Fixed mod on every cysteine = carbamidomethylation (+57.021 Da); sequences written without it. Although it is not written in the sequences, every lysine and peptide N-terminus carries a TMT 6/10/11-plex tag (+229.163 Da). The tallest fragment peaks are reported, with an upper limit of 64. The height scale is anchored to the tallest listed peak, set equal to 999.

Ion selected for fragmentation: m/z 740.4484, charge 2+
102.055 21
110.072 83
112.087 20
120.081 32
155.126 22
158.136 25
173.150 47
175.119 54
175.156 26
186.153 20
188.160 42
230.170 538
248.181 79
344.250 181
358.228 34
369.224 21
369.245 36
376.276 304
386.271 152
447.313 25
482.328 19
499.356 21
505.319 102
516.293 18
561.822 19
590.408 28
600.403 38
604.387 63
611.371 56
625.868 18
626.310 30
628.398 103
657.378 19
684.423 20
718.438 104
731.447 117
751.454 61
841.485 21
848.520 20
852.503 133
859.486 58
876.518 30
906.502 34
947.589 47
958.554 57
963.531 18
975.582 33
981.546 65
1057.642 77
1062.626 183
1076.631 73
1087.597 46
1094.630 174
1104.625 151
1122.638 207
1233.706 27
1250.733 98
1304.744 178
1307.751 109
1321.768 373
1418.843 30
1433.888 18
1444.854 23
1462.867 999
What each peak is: 376.276 -> y1 | 505.319 -> y2 | 604.387 -> y3 | 751.454 -> y4 | 852.503 -> y5 | 981.546 -> y6 | 1094.630 -> y7 | 386.271 -> b1 | 499.356 -> b2 | 628.398 -> b3 | 876.518 -> b5 | 975.582 -> b6 | 1104.625 -> b7 | 963.531 -> y6-H2O | 482.328 -> b2-NH3 | 611.371 -> b3-NH3 | 859.486 -> b5-NH3 | 958.554 -> b6-NH3 | 1087.597 -> b7-NH3 | 600.403 -> a3 | 848.520 -> a5 | 947.589 -> a6 | 1076.631 -> a7 | 731.447 -> precursor-H2O²⁺ | 102.055 -> Imm-E | 112.087 -> Imm-R-NH3 | 120.081 -> Imm-F | 230.170 -> tag ion
Putative peptide: RLETFVEK [confident, 99%]
PTMs: only the fixed ones
Elemental formula: C62[13C]8H116N14[15N]2O18
Intensity explained: 43%
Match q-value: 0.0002
Measured neutral mass: 1478.882 Da

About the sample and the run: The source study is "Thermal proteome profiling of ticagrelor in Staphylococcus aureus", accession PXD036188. Biological source: Staphylococcus aureus. Proteins were proteolysed with trypsin. MS used: Q Exactive.